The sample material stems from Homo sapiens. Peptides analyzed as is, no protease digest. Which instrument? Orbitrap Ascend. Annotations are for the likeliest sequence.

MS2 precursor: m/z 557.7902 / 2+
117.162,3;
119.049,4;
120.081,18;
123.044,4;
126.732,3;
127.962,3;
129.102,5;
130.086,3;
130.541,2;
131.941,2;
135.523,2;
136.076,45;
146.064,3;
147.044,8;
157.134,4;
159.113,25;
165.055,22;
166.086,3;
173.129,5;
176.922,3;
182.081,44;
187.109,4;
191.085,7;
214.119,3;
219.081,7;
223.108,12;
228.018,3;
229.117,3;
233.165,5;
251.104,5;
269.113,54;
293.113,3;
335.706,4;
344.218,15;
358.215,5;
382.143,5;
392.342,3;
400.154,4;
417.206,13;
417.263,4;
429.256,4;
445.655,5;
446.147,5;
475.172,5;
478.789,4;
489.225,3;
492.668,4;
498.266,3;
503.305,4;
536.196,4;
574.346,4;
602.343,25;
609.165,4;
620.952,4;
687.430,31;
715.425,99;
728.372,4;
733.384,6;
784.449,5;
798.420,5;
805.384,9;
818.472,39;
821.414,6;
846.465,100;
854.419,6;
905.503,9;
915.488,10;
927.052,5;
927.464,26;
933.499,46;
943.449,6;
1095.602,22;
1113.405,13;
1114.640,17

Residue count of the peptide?
The peptide has 9 residues.

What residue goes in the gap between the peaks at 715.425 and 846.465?
The residue matching the gap of 131.040 is methionine (M), residue mass 131.040.

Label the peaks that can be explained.
mz,ion
182.08,y(1)+
269.11,y(2)+
400.15,y(3)+
854.42,y(7)+
417.26,b(3)+
602.34,b(5)+
715.43,b(6)+
358.22,b(6)++
846.47,b(7)+
933.50,b(8)+
251.10,y(2)-H2O+
382.14,y(3)-H2O+
915.49,b(8)-H2O+
233.17,a(2)+
574.35,a(5)+
687.43,a(6)+
818.47,a(7)+
905.50,a(8)+
191.09,int(MS-CO)
219.08,int(MS)
120.08,Imm-F
136.08,Imm-Y

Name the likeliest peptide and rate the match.
FLRNAIMSY, 0.99

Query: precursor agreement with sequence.
The m/z should be 557.7893 in theory, so the error is +1.6 ppm.

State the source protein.
Prostaglandin G/H synthase 2 (PTGS2, P35354), residues 93 to 101.

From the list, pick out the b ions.
b3, b5, b6, b7 and b8.